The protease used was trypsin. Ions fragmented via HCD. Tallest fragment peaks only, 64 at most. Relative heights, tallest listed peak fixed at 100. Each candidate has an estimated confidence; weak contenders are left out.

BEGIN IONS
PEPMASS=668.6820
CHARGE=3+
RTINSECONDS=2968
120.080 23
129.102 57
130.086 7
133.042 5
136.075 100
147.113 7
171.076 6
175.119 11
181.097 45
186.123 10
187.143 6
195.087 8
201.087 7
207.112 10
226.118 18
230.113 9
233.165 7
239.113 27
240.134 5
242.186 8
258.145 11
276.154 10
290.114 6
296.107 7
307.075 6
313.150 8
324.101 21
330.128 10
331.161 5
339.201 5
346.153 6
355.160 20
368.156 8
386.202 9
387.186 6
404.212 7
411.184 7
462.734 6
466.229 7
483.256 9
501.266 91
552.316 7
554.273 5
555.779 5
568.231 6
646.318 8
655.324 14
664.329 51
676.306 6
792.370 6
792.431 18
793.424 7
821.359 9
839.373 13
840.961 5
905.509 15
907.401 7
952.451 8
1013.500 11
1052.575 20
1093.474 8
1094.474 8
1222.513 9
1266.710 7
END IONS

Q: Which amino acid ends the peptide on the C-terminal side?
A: K, that is, lysine.

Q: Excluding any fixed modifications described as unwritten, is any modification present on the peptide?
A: Yes, this peptide has carbamidomethylation on C2.

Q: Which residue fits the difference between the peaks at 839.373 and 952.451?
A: Here the gap is 113.078, a match for leucine or isoleucine (L/I) with its residue mass of 113.084.

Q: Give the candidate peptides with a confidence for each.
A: YC(cam)GKTQTIFLKYPQEK, probability 99%

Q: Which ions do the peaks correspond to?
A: 120.080 immonium F; 129.102 y1-H2O; 130.086 y1-NH3; 133.042 immonium C(cam); 136.075 immonium Y; 147.113 y1; 186.123 internal GK; 226.118 internal PQ; 230.113 internal TQ; 242.186 internal LK; 258.145 y2-H2O; 276.154 y2; 296.107 a2; 313.150 internal TQT-H2O; 324.101 b2; 331.161 internal TQT; 346.153 internal C(cam)GK; 355.160 internal PQE; 386.202 y3-H2O; 387.186 y3-NH3; 404.212 y3; 411.184 b7-H2O++; 483.256 y4-H2O; 501.266 y4; 552.316 internal FLKY; 646.318 y5-H2O; 664.329 y5; 792.431 y6; 821.359 b7-H2O; 839.373 b7; 840.961 y14++; 905.509 y7; 952.451 b8; 1052.575 y8; 1266.710 y10

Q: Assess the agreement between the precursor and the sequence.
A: Since the calculated m/z is 668.6802, the error works out to +2.8 ppm.